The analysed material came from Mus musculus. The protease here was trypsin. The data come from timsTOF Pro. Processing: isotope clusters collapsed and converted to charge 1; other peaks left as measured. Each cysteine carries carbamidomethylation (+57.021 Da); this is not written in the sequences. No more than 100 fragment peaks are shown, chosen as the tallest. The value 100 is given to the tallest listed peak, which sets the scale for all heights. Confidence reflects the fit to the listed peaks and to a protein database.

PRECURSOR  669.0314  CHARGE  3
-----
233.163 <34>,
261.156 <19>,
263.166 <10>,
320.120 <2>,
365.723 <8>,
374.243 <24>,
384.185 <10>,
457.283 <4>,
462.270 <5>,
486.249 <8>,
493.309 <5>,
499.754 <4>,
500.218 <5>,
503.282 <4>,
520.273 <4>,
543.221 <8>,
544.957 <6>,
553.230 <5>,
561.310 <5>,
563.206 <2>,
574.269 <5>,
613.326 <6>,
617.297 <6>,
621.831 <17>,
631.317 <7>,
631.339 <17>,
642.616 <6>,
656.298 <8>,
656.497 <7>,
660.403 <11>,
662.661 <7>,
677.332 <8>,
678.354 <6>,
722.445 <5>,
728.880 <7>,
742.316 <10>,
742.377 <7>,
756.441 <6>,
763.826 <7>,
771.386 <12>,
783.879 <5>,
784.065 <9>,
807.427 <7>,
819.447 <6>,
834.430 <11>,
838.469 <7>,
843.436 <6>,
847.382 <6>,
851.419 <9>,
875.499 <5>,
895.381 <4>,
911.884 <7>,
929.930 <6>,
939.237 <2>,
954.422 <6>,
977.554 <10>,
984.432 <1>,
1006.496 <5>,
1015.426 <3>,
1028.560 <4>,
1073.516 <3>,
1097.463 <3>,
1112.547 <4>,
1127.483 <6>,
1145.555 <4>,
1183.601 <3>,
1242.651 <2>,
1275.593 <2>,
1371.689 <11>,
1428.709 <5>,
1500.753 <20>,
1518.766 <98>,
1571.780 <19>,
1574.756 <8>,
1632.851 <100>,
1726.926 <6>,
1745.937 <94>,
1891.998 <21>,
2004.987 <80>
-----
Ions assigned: a2+ = 233.163, b2+ = 261.156, b3+ = 374.243, PIFV internal = 457.283, FEEH internal = 543.221, y11-NH3++ = 613.326, y11++ = 621.831, y16+++ = 631.339, y6+ = 660.403, y12-H2O++ = 677.332, y14-H2O++ = 807.427, b14-NH3++ = 843.436, y8+ = 875.499, y11+ = 1242.651, y12+ = 1371.689, y13-H2O+ = 1500.753, y13+ = 1518.766, y15-H2O+ = 1726.926, y16+ = 1891.998
Interpretation: LFIIFEEHTQSPIFVGK [75%]; else LFIIFEEHTQSPLFVGK [25%]
Leucine and isoleucine cannot be told apart here.